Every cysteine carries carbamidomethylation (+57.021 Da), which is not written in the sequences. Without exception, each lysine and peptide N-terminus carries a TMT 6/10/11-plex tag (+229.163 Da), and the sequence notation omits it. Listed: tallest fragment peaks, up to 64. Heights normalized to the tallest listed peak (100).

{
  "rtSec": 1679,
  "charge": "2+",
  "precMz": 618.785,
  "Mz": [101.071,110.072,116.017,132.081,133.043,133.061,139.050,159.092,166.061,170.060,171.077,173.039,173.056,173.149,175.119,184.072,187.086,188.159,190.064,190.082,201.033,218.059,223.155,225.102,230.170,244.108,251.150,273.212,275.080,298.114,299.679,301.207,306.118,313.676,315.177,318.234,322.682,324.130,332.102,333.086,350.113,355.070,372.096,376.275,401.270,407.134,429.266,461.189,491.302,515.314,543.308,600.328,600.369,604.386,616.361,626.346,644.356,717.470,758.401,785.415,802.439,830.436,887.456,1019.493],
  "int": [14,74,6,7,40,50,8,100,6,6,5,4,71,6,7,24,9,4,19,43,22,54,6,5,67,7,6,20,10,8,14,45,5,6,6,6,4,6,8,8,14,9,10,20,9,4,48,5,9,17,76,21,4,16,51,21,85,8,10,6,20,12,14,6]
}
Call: AQNTWGCGN [high, 99%]
Mods: only the fixed ones
Matched intensity: 71%
Bonds covered: 8 of 8
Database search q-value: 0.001
Protein match: Prelamin-A/C (LMNA, P02545)
Location: 516-524
Taxon: Homo sapiens
Termini: one end was not made by the enzyme
Explained peaks: immonium W 159.09 | b4 644.36 | b3 543.31 | y2-NH3 173.06 | tag ion 230.17 | internal-GC 218.06 | a4 616.36 | y1 133.06 | b2 429.27 | b1 301.21 | y2 190.08 | immonium C(cam) 133.04 | b4-H2O 626.35 | a1 273.21 | a5 802.44 | internal-GC-CO 190.06 | a3 515.31 | immonium Q 101.07 | b6 887.46 | y3 350.11 | b5 830.44 | internal-GCG 275.08 | a2 401.27 | y3-NH3 333.09 | y3-H2O 332.10 | internal-WG 244.11 | y4 407.13

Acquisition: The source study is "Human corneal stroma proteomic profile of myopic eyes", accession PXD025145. The material is from Homo sapiens. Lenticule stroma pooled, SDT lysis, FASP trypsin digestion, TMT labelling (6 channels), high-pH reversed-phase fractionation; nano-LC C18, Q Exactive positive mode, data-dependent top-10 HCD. Digestion protease: trypsin. Instrument = Q Exactive; fragmentation = HCD.